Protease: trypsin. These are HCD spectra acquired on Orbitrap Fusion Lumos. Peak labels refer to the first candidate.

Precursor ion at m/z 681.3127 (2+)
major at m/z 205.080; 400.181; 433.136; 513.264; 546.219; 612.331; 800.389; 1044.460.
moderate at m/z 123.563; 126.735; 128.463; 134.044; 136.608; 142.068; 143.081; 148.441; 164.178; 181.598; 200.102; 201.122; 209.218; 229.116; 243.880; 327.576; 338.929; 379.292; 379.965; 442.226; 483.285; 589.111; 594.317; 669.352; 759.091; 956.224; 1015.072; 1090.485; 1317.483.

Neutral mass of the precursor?
1360.611 Da; that is (m/z − 1.00728) times 2.

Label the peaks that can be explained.
y_1+: 134.044
b_2+: 143.081
b_3+: 200.102
DL-CO internal: 201.122
y_2+: 205.080
DL internal: 229.116
b_5+: 400.181
GMED internal: 433.136
b_6+: 513.264
b_7-H2O+: 594.317
b_7+: 612.331
b_8+: 669.352
b_9+: 800.389
b_11+: 1044.460

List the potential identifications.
{"AAGAELVGMEDLAD": "very high, 99%"}